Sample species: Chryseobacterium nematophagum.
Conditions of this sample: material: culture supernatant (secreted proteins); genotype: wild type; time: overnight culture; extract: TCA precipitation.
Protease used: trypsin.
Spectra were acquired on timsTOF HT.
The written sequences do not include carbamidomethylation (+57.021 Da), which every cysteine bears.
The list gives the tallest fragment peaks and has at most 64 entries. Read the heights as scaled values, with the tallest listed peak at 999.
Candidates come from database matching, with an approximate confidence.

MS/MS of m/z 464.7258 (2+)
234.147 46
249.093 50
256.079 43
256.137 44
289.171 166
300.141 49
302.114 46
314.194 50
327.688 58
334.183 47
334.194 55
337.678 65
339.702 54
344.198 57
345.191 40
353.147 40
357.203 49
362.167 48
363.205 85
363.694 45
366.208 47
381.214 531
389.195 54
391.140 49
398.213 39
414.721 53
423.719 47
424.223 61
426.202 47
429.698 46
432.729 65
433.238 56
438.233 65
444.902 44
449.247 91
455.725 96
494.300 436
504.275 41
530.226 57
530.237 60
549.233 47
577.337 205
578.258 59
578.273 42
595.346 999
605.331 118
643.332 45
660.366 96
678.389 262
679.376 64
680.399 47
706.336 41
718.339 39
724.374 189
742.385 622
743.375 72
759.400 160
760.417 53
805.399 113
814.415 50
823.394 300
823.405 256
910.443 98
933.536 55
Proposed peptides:
- DAM(ox)TIFSK (confidence 99%)
PTMs: oxidation on M3; Molecular formula: C40H65N9O14S; Calculated mass: 927.4372 Da; Bond coverage: 5 of 7; Observed mass: 927.437 Da; Order taken from the database: D1-A2, S7-K8
Marked peaks: y2 = 234.147, y3 = 381.214, y4 = 494.300, y5 = 595.346, y6 = 742.385, y3-H2O = 363.205, y5-H2O = 577.337, y5-H2O++ = 289.171, y6-CH4SO = 678.389, y6-H2O = 724.374, y7-H2O++ = 398.213, b5-H2O = 530.226, precursor-CH4SO++ = 432.729, precursor-H2O++ = 455.725, internal-M(ox)T = 249.093